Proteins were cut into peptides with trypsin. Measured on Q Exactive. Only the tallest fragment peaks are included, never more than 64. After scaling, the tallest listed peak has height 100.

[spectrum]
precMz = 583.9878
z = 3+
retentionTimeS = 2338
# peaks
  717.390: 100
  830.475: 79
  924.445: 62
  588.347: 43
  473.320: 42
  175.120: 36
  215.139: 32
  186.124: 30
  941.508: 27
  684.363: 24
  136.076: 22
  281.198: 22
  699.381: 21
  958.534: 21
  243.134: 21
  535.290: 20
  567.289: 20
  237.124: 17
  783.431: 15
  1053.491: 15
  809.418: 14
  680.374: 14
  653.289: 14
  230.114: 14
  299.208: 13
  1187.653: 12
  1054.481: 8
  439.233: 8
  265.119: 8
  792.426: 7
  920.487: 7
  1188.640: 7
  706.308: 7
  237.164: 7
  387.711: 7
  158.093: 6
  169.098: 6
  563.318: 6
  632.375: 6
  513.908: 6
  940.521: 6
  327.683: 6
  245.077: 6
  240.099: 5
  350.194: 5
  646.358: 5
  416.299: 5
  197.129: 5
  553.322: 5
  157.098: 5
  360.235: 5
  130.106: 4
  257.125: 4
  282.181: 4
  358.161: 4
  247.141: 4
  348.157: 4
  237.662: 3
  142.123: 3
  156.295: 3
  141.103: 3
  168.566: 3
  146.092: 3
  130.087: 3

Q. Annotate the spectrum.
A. Imm-Y (136.076), b3-H2O++ (141.103), y1-NH3 (158.093), b2-NH3 (169.098), y1 (175.120), b2 (186.124), int. LT-H2O (197.129), int. LT (215.139), int. TQ (230.114), int. TY-CO (237.124), y3++ (237.164), int. LE (243.134), int. ED (245.077), int. QQ (257.125), int. TY (265.119), b3-H2O (281.198), b3-NH3 (282.181), b3 (299.208), y5-H2O++ (350.194), int. LED (358.161), y2 (360.235), b7-H2O++ (387.711), y3 (473.320), y8-NH3++ (535.290), b5 (563.318), y4 (588.347), b6-H2O (646.358), y5-H2O (699.381), y5 (717.390), b7 (792.426), y6 (830.475), b8 (920.487), y7-H2O (940.521), y7-NH3 (941.508), y7 (958.534)

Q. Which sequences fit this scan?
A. GKLTYTQQLEDLK(+57.02)R 0.90

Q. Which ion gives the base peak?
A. The ion at m/z 717.390 is y5, corresponding to the last 5 residues (EDLKR), charge 1+.

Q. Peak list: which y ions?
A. y1, y2, y3, y4, y5, y6 and y7.